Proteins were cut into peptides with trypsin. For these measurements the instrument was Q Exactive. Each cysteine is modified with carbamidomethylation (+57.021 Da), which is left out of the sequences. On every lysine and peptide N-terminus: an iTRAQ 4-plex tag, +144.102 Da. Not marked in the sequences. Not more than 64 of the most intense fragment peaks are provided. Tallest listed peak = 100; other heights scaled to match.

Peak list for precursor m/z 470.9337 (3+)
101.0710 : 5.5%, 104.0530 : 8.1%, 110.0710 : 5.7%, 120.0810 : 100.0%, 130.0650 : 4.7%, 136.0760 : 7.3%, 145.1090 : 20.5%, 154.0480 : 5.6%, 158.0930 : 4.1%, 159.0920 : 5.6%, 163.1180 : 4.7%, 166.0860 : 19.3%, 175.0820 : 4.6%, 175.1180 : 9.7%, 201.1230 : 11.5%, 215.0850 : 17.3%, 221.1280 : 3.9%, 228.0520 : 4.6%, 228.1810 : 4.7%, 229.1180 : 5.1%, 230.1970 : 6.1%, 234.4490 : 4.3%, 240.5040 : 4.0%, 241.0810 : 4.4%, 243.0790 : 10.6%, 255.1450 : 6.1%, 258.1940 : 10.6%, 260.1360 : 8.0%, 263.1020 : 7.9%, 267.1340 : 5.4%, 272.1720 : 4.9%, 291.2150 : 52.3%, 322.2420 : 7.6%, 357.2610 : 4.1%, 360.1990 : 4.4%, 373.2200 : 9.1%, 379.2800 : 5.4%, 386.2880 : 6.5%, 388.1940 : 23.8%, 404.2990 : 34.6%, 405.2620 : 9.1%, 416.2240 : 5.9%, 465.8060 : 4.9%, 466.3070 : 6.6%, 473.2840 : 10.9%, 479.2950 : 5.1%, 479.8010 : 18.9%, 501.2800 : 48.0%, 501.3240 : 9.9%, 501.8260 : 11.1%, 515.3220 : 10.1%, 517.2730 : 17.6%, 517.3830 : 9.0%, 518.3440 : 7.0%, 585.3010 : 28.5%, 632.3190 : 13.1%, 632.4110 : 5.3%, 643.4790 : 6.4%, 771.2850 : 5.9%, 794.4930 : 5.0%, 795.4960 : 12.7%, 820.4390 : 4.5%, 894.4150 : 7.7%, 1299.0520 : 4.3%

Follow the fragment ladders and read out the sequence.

Precursor m/z = 470.9337, charge = 3+, neutral mass = 1409.779 Da.

y-ion ladder, read starting at the C-terminus, from H2O plus a proton (19.018):
y1 291.2150: +272.1972 = K(+144.10)
y2 404.2990: +113.0840 = L/I
y3 517.3830: +113.0840 = L/I
y4 632.4110: +115.0280 = D
Delta (MH+ - last y): 778.38 = an open gap

b ions, from the N-terminus, starting at a proton (1.007):
b1 260.1360: +259.1287 = D with the terminal +144.10
b2 388.1940: +128.0580 = Q
b3 501.2800: +113.0860 = L/I
b4 632.3190: +131.0390 = M
b6 894.4150: +262.0960 = a gap (could be D + F, or M + M, in either order)
Last b ion to MH+ minus water: 498.36 = an open gap

Between the cleavages of b 632.3190 and y 632.4110, by the precursor mass: 147.06 = F

The matched peptide reads DQLMFDLLK and has a calculated mass of 1409.783 Da. The masses do not tell L from I, so that choice is not read from the ladders.

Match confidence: 99%
Peak labels: 101.0710 imm Q, 104.0530 imm M, 120.0810 imm F, 145.1090 tag ion, 201.1230 DL-CO internal, 229.1180 DL internal, 260.1360 b1, 263.1020 FD internal, 291.2150 y1, 360.1990 a2, 386.2880 y2-H2O, 388.1940 b2, 404.2990 y2, 473.2840 a3, 501.2800 b3, 517.3830 y3, 632.3190 b4, 632.4110 y4, 894.4150 b6